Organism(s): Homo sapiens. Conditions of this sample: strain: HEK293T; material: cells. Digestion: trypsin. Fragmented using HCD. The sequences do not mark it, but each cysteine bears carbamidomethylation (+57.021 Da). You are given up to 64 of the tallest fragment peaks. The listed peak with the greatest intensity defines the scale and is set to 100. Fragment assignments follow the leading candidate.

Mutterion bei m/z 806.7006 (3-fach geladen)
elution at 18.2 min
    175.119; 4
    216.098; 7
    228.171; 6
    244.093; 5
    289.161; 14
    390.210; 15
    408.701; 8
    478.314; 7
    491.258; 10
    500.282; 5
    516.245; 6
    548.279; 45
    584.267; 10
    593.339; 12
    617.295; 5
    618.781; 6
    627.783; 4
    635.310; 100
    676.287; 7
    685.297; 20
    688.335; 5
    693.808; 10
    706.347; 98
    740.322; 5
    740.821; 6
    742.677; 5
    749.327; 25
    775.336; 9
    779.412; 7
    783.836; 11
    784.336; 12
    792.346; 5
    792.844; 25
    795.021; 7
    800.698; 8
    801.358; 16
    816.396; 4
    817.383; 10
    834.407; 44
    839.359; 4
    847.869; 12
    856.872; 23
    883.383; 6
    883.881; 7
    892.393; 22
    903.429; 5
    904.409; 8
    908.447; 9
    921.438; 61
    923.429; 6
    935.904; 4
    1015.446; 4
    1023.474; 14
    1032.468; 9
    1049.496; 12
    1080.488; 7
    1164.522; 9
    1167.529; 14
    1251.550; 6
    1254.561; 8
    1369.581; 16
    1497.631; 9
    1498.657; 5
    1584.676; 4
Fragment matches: 175.119 = y1+; 289.161 = y3+; 390.210 = y4+; 491.258 = y5+; 548.279 = y6+; 635.310 = y7+; 706.347 = y8+; 834.407 = y9+; 921.438 = y10+; 1049.496 = y11+; 1164.522 = y12+; 1251.550 = y13+; 228.171 = b2+; 478.314 = b4+; 593.339 = b5+; 779.412 = b7+; 908.447 = b8+; 1023.474 = b9+; 1080.488 = b10+; 1167.529 = b11+; 584.267 = b11++; 1254.561 = b12+; 627.783 = b12++; 1369.581 = b13+; 685.297 = b13++; 1497.631 = b14+; 749.327 = b14++; 1584.676 = b15+; 792.844 = b15++; 856.872 = b16++; 892.393 = b17++; 935.904 = b18++; 617.295 = y7-H2O+; 688.335 = y8-H2O+; 816.396 = y9-H2O+; 817.383 = y9-NH3+; 408.701 = y9-H2O++; 903.429 = y10-H2O+; 904.409 = y10-NH3+; 1032.468 = y11-NH3+; 516.245 = y11-H2O++; 618.781 = b12-H2O++; 676.287 = b13-H2O++; 740.322 = b14-H2O++; 783.836 = b15-H2O++; 784.336 = b15-NH3++; 847.869 = b16-H2O++; 883.383 = b17-H2O++; 883.881 = b17-NH3++; 800.698 = precursor-H2O+++; 216.098 = internal QS; 244.093 = internal DQ; 740.821 = b14-H2O++ iso1
Suggested sequence: VKHLDGEEDGSSDQSQASGTTGGR
Certainty: near certain
Modifications: none
Elemental formula: C94H152N32O43
Theoretical neutral mass: 2417.0691 Da
Backbone bonds with an ion: 19 of 23
Source protein: Melanoma-associated antigen D2 (MAGED2, Q9UNF1)
Protein positions: 180-203
Species: Homo sapiens
Observed mass: 2417.080 Da